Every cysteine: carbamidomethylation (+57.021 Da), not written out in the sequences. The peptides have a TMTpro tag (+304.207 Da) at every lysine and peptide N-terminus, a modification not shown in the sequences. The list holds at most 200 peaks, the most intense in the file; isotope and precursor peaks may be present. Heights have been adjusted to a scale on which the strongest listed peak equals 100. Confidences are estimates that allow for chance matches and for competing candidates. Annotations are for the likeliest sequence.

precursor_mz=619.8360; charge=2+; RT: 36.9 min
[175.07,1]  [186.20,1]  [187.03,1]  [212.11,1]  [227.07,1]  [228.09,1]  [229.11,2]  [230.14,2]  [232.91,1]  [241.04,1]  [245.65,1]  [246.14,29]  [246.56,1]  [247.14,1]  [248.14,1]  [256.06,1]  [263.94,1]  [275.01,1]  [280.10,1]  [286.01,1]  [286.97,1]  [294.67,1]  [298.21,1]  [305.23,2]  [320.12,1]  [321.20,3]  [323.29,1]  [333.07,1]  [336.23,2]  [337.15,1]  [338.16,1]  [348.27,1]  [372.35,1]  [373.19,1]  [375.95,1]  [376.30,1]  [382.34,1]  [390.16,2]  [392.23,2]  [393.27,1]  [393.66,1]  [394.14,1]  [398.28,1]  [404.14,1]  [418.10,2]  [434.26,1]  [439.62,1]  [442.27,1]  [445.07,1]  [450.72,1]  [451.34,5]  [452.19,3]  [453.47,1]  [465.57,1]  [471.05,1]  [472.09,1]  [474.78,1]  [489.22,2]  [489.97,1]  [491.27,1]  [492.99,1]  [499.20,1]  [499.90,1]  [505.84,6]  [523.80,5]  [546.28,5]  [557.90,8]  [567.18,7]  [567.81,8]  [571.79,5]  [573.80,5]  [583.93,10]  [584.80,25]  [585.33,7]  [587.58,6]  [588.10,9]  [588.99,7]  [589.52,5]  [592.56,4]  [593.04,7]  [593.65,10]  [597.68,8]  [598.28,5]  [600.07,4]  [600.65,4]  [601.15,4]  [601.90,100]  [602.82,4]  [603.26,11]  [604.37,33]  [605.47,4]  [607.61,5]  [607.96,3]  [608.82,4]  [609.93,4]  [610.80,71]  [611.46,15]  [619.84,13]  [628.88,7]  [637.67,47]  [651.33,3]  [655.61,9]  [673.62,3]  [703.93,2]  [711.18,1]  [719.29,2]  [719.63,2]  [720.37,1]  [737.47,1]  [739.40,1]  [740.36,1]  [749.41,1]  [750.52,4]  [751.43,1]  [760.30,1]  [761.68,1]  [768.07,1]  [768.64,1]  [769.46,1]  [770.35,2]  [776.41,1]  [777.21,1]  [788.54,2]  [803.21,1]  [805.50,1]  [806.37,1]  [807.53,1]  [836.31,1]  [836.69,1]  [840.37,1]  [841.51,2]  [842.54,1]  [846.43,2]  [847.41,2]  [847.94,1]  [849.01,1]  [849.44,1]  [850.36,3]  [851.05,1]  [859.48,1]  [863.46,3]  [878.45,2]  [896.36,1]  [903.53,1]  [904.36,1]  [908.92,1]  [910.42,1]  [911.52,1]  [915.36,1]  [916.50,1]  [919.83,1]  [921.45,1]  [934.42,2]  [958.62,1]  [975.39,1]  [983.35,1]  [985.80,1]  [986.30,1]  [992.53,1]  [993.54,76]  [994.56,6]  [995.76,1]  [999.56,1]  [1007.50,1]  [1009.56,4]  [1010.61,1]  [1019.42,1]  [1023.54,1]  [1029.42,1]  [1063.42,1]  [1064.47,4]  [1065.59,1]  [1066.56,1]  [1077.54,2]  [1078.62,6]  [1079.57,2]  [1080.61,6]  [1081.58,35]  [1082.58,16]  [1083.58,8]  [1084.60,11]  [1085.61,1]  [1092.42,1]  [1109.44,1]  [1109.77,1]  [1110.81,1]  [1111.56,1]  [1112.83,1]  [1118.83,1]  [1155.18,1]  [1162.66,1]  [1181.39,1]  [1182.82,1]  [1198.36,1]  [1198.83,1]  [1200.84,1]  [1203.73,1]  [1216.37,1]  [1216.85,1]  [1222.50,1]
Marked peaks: 246.14 is y2 +AR | 847.41 is y9 | 637.67 is b4 | 750.52 is b5 +L | 993.54 is b8 +GAD | 1064.47 is b9 +A | 585.33 is y6-NH3 | 451.34 is a2 | 610.80 is precursor-H2O^2+ | 751.43 is b5 isotope | 994.56 is b8 isotope | 1065.59 is b9 isotope
Best candidate: SSGTLGADAR (probable, 95%)
Elemental formula: C44[13C]7H88N14[15N]2O19
Calculated mass: 1237.6587 Da
Matched intensity: 30%
Backbone bonds with an ion: 5 of 9
Source protein: Uncharacterized protein (KY5_1257, A0A291Q445)
Taxon: Streptomyces formicae
Order taken from the database: S2-T4, G6-D8

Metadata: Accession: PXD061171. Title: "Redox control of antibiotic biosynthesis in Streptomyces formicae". The sample originates from Streptomyces formicae. Cleaved with trypsin. Fragmentation was carried out by CID, with Orbitrap Eclipse as the instrument. Fragment tolerance: 0.5 m/z.